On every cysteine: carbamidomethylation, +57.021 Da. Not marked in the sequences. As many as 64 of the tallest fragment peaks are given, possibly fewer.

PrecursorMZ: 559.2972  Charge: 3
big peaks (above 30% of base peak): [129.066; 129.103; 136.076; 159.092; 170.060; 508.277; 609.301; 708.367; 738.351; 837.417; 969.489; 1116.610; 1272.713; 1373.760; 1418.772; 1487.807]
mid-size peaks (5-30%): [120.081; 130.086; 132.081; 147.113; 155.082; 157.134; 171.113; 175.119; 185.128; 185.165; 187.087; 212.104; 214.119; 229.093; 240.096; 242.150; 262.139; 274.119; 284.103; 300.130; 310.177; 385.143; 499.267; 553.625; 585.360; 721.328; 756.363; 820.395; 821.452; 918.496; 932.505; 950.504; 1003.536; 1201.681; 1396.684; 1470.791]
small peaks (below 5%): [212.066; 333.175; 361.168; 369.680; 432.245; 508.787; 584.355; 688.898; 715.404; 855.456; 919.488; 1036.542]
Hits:
  EQGGRLDVLVNNAYK (prob. 99%)
Mods: none | Chemical formula: C72H118N22O24 | Monoisotopic mass: 1674.8689 Da | Precursor error: +0.5 ppm | Cleavages seen: 7 of 14 | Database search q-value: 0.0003 | Taxon: Nematostella vectensis | Precursor neutral mass: 1674.870 Da
Interpreted peaks: y1-H2O (129.10) | y1-NH3 (130.09) | Y immonium (136.08) | y1 (147.11) | int. VN (214.12) | int. NN (229.09) | b2-H2O (240.10) | int. NNA (300.13) | y2 (310.18) | b7-H2O^2+ (369.68) | parent-NH3^3+ (553.63) | y5 (609.30) | y6 (708.37) | b7-H2O (738.35) | b7 (756.36) | y7 (821.45) | b8-H2O (837.42) | b9-H2O (950.50) | y13 (1418.77)

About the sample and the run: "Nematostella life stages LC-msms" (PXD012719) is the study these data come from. Organism of origin: Nematostella vectensis. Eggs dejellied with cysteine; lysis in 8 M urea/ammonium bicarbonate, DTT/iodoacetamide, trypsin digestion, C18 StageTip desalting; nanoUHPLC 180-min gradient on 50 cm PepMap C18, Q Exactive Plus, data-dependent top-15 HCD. Proteins were subjected to digestion with trypsin. The peak lists were processed by MaxQuant, which moves fragments of known charge to their 1+ m/z.